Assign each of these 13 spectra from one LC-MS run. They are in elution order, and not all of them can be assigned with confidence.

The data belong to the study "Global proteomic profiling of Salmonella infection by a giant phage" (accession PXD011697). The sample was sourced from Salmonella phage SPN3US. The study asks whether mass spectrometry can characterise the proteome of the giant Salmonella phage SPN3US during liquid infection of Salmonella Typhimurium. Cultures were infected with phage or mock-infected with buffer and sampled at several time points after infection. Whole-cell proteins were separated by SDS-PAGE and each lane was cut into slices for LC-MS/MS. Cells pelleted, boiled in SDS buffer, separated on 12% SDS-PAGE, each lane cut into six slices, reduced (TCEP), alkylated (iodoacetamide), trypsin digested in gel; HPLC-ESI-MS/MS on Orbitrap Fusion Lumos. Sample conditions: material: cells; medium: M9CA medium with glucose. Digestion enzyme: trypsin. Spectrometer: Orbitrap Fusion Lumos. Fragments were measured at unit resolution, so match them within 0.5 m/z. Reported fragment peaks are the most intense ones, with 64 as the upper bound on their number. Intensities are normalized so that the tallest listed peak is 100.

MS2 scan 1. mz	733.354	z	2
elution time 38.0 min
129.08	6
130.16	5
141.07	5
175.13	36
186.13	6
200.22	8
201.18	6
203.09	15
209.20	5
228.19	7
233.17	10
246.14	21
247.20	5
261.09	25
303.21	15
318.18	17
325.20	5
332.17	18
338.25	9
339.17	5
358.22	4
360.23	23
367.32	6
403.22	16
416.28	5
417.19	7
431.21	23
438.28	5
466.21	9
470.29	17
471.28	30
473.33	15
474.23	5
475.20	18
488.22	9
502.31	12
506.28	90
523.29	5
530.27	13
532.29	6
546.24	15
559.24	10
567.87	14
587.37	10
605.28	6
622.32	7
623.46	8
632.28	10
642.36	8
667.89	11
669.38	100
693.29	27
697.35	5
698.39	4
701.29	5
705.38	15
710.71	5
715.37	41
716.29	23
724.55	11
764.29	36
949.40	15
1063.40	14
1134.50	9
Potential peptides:
1. MAEANK[+57.0215]AFAHYR (0.75)
Assigned peaks: y1+ or a2+ = 175.13; y6+ = 764.29; y5+ = 693.29; b3+ = 332.17; y3+ = 475.20; b4+ = 403.22; b2+ = 203.09; y7+ = 949.40; y4+ = 546.24; y8+ = 1063.40; y9++ = 567.87; precursor-H2O++ = 724.55; y11++ = 667.89; y10++ = 632.28; y2+ = 338.25; y9+ = 1134.50; y10-H2O++ = 623.46; y8++ = 532.29

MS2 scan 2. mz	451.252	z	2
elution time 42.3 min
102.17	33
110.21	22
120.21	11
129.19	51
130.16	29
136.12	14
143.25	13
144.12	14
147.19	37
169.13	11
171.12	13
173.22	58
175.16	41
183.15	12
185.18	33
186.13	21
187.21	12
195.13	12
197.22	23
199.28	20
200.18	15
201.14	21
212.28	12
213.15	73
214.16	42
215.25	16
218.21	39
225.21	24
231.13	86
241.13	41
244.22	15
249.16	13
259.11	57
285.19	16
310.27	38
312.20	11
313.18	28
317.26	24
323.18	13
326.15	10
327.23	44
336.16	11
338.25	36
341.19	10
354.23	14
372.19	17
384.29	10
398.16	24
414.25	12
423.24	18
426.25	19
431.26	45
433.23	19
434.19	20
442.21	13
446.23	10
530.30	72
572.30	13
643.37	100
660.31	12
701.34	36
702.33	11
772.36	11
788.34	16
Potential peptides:
1. [+42.0106]-SELVNVAK (0.85)
Assigned peaks: y6+ = 643.37; a2+ = 231.13; y5+ = 530.30; b2+ = 259.11; y1-H2O+ = 129.19; y4+ = 431.26; b2-H2O+ = 241.13; y2+ = 218.21; y1+ = 147.19; a1+ = 102.17; y3+ = 317.26; y2-NH3+ = 201.14; b3+ = 372.19; b3-H2O+ = 354.23; precursor-H2O++ = 442.21; y4-NH3+ = 414.25; y7+ = 772.36

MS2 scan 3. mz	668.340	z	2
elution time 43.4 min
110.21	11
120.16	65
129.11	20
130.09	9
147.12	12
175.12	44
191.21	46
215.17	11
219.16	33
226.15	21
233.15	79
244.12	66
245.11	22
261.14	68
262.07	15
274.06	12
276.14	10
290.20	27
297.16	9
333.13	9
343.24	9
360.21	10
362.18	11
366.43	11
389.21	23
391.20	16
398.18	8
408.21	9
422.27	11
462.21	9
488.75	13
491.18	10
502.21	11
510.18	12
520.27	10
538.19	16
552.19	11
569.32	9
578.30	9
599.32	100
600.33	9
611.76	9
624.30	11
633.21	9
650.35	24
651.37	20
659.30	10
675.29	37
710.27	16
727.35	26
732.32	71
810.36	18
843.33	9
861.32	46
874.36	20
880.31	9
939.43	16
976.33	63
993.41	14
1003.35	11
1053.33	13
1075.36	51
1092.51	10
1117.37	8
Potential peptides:
1. IFVDEGPSMK[+57.0215]R (0.75)
Assigned peaks: a2+ = 233.15; y6+ = 732.32; b2+ = 261.14; imm. F = 120.16; y8+ = 976.33; y9+ = 1075.36; y7+ = 861.32; y1+ = 175.12; y5+ = 675.29; y9++ = 538.19; y8++ = 488.75; precursor-H2O++ = 659.30; y3+ = 491.18; y2+ or b3+ = 360.21; y7-H2O+ = 843.33; y10++ = 611.76; a6+ = 633.21; y4+ = 578.30

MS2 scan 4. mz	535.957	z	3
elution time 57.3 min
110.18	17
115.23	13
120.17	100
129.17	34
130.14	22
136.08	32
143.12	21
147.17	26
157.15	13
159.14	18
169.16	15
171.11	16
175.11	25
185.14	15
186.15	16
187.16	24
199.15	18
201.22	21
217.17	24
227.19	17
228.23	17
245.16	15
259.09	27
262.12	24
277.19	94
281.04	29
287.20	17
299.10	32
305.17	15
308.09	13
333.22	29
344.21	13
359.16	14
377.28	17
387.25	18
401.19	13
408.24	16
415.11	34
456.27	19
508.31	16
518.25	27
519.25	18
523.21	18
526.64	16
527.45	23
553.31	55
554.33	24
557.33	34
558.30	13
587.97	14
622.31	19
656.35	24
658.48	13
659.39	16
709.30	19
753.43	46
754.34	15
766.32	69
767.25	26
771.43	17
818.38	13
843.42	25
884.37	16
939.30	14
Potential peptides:
1. LEHNPGQYIPPALR selected as M+1 (0.99)
Assigned peaks: y5++ = 277.19; y5+ = 553.31; y7++ = 415.11; imm. Y = 136.08; y1+ = 175.11; y5+ M+1 = 554.33; y4+ = 456.27; imm. H = 110.18; b12++ = 659.39; b8+ = 939.30; y3+ = 359.16; y1-H2O+ = 157.15

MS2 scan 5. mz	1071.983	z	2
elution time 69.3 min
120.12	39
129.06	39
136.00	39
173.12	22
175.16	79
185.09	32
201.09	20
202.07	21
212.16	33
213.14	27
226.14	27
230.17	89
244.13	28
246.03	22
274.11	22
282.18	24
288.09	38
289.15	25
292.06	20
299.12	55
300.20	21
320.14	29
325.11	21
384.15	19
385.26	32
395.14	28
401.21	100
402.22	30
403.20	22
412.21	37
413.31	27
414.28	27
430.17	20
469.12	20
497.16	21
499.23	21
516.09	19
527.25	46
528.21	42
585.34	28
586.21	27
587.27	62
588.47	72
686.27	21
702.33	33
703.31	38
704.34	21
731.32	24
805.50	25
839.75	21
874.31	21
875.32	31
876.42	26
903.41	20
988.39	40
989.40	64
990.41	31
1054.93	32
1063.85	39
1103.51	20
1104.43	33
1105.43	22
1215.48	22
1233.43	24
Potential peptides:
1. QTSLN[+0.9840]GFYQDNGDDADLLR (0.65)
2. QTSLNGFYQDN[+0.9840]GDDADLLR (0.20)
Assigned peaks (best match): y3+ = 401.21; b2+ = 230.17; y1+ = 175.16; y5+ = 587.27; b3-H2O+ = 299.12; b5-H2O+ = 527.25; y9+ = 988.39; imm. F = 120.12; imm. Y = 136.00; y2+ = 288.09; b4-H2O+ = 412.21; y6+ = 702.33; y3+ M+1 = 402.22; b6-NH3+ = 585.34; b7-H2O+ = 731.32; y4-NH3+ = 499.23; a2+ = 202.07; y8+ = 874.31; y10+ = 1103.51; b4+ = 430.17; y3-NH3+ = 384.15

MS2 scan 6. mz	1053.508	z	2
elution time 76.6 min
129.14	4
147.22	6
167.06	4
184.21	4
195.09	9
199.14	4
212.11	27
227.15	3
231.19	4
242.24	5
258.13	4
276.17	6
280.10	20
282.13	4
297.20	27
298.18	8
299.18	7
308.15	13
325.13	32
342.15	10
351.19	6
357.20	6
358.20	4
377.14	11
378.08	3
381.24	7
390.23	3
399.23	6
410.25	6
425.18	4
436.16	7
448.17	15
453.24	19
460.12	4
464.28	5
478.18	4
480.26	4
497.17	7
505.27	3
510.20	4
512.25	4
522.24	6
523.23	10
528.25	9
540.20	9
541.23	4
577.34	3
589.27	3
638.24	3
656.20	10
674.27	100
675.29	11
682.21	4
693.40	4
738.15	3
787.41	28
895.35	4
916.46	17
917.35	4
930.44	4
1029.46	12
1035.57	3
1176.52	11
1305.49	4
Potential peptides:
1. [+26.0157]-QGLQSC[+57.0215]TEFLELPEATEK (0.90)
Assigned peaks: y6+ = 674.27; b3+ = 325.13; y7+ = 787.41; b2+ = 212.11; a3+ = 297.20; b4+ = 453.24; y8+ = 916.46; y4+ = 448.17; b3-NH3+ = 308.15; y9+ = 1029.46; y3+ = 377.14; y6+ M+1 = 675.29; y10+ = 1176.52; b5-NH3+ = 523.23; y6-H2O+ = 656.20; b2-NH3+ = 195.09; b5+ = 540.20; b4-NH3+ = 436.16; b5-H2O+ = 522.24; y2+ = 276.17; b8+ = 930.44; y2-H2O+ = 258.13; y1-H2O+ = 129.14; b5+ M+1 = 541.23; y8+ M+1 = 917.35; a4+ = 425.18; a5+ = 512.25; b6-H2O+ = 682.21; y5+ = 577.34; y3+ M+1 = 378.08

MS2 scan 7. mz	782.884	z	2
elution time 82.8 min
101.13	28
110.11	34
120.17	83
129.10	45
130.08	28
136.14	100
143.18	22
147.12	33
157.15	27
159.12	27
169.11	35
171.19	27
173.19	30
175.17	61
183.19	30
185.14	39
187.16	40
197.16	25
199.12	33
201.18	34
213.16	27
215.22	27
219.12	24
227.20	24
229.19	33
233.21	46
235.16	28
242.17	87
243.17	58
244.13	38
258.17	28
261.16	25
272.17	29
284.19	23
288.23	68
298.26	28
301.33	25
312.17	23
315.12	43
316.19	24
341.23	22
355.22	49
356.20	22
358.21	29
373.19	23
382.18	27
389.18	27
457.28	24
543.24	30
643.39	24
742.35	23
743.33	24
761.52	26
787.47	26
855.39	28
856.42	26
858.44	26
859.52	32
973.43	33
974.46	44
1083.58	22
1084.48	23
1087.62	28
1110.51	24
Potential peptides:
1. ADQYLDALEQEIR selected as M+1 (0.90)
2. ADQYLDALEQ[+0.9840]EIR (0.05)
Assigned peaks (best match): imm. Y = 136.14; y2+ = 288.23; y1+ = 175.17; b3+ = 315.12; b2+ = 187.16; b2-H2O+ = 169.11; y8+ = 973.43; b3-NH3+ = 298.26; a2+ = 159.12; y1-H2O+ = 157.15; y7+ = 858.44; y6+ = 787.47

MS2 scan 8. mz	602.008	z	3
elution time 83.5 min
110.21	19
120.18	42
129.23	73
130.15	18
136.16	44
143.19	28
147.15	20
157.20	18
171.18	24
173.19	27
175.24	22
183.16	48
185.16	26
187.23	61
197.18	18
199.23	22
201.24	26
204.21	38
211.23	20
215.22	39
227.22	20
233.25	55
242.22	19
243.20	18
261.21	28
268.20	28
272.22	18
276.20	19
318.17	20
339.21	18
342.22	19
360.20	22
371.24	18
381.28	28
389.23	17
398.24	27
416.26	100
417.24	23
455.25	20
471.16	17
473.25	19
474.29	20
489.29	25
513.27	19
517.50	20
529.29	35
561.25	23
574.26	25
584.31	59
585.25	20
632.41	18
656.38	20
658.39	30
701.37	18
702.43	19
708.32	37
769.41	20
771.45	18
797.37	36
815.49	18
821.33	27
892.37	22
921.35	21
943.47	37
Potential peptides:
1. FKPGLILLDNYLPDGK selected as M+1 (0.99)
Assigned peaks: y4+ = 416.26; y1-H2O+ = 129.23; b3++ = 187.23; imm. Y = 136.16; imm. F = 120.18; y2+ = 204.21; y5+ = 529.29; y4-H2O+ = 398.24; y10++ = 574.26; y4+ M+1 = 417.24; y8+ = 921.35; y1+ = 147.15; b7+ = 769.41; b6+ = 656.38; b2+ = 276.20; b5++ = 272.22

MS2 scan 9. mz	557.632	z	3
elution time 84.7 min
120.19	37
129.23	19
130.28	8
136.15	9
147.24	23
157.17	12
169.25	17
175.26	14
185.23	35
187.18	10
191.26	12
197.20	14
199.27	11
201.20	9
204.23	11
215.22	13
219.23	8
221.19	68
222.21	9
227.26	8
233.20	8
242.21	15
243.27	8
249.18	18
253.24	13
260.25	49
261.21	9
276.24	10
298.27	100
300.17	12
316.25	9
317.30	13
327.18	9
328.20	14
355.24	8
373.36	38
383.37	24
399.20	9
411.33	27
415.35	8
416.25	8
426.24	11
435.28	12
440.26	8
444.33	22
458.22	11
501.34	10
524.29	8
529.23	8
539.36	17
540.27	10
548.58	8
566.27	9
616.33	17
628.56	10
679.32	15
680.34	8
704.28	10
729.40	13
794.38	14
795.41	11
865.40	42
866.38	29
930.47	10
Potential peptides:
1. FAPVPDDAQLDAILGK selected as M+1 (0.99)
Assigned peaks: b3-H2O+ = 298.27; imm. F = 120.19; y1+ = 147.24; y1-H2O+ = 129.23; y6+ = 616.33; y3+ = 317.30; y7+ = 729.40; a2+ = 191.26; y2+ = 204.23; y5+ = 501.34; y12++ = 628.56; y2-NH3+ = 187.18; b2-H2O+ = 201.20; b3+ = 316.25; b2+ = 219.23; b4+ = 415.35

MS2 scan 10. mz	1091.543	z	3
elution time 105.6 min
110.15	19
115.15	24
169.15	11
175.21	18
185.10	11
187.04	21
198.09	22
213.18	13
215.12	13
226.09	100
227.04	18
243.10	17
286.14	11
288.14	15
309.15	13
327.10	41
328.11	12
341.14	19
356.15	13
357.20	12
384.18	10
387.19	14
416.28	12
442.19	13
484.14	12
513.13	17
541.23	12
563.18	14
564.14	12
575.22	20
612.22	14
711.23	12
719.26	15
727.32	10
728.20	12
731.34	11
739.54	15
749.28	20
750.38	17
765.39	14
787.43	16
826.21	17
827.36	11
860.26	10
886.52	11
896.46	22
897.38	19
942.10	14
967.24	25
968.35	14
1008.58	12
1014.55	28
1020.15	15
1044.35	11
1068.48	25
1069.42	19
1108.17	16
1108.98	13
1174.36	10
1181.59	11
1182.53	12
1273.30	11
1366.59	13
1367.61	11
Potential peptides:
1. VDPQTGEVVDQGTLDHLTGQ[+0.9840]LTAFGEFIQR (0.60)
2. VDPQTGEVVDQGTLDHLTGQLTAFGEFIQR selected as M+1 (0.20)
Assigned peaks (best match): y8+ = 967.24; y9+ = 1068.48; y7+ = 896.46; a2+ = 187.04; y6+ = 749.28; y9+ M+1 = 1069.42; imm. H = 110.15; y1+ = 175.21; b8+ = 826.21; y16+++ = 612.22; y4+ = 563.18; y8+ M+1 = 968.35; b2+ = 215.12; y25++ = 1366.59; y8++ = 484.14; b5+ = 541.23; y3+ = 416.28; y10+ = 1181.59; y2-NH3+ = 286.14; b8+ M+1 = 827.36; y6-H2O+ = 731.34; y21++ = 1174.36; y15++ = 860.26; b7+ = 727.32

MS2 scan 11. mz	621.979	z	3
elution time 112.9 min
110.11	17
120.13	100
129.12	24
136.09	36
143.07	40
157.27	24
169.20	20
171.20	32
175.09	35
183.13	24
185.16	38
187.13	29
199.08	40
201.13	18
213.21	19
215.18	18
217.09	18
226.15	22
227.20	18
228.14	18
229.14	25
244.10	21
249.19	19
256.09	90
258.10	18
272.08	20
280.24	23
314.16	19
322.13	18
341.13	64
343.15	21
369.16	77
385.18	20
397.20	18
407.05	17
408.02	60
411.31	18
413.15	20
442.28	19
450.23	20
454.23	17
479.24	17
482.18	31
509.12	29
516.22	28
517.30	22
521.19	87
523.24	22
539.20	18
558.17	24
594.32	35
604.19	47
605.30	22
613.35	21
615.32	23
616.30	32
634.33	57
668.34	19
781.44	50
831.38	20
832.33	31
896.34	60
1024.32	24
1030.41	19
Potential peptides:
1. [+26.0157]-DGGIIGEATQDFIAQFR (0.90)
Assigned peaks: imm. F = 120.13; b3+ = 256.09; y4+ = 521.19; b4+ = 369.16; y7+ = 896.34; y5+ = 634.33; y6+ = 781.44; b2+ = 199.08; y1+ = 175.09; a2+ = 171.20; b5+ = 482.18; y3+ = 450.23; b7+ = 668.34; b6+ = 539.20; y2+ = 322.13; a5+ = 454.23

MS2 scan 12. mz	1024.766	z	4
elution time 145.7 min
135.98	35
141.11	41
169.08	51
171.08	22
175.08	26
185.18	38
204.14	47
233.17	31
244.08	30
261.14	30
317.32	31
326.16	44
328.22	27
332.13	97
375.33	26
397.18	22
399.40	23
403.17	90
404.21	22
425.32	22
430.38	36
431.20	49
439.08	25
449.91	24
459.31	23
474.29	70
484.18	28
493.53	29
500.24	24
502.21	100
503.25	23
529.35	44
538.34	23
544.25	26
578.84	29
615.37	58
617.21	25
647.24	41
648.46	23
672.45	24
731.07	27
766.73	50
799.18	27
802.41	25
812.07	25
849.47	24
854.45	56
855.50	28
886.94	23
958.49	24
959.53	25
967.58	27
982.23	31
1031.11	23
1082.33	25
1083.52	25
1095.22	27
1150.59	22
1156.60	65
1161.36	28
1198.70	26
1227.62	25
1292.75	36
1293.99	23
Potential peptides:
1. APYAVIGDATEEQHLSLHDNHFDNQPIDLPLDVLLGK selected as M+1 (0.80)
Assigned peaks: b5+ = 502.21; b3+ = 332.13; b4+ = 403.17; b6+ = 615.37; y8+ = 854.45; b2+ = 169.08; y2+ = 204.14; y5+ = 529.35; a2+ = 141.11; y12+ = 1292.75; y4+ = 430.38; imm. Y = 135.98; y3+ = 317.32; b5-H2O+ or y9++ = 484.18; y8+ M+1 = 855.50; y9+ = 967.58; y19++ = 1082.33; b10+ = 959.53; b7+ = 672.45; b5+ M+1 = 503.25; b4+ M+1 = 404.21

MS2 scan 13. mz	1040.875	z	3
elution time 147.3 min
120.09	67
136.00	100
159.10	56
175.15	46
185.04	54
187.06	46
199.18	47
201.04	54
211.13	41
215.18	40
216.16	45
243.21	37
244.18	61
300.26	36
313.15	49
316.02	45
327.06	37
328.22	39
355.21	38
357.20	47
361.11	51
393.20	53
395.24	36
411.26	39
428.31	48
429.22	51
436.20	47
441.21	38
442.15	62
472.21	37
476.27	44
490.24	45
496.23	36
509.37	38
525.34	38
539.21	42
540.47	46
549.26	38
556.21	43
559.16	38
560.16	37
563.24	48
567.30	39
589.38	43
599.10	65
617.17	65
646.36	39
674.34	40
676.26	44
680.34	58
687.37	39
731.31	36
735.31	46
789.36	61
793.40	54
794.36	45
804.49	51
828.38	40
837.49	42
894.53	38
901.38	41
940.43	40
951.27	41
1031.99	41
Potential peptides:
1. AAHDTALIFGQALAQLNTTMNFIISDVSR selected as M+2 (0.98)
Assigned peaks: imm. F = 120.09; y7+ = 789.36; b7+ = 680.34; b8+ = 793.40; y3+ = 361.11; y5+ = 563.24; y1+ = 175.15; y4+ = 476.27; y6+ = 676.26; b9+ = 940.43; b6+ = 567.30; b5+ = 496.23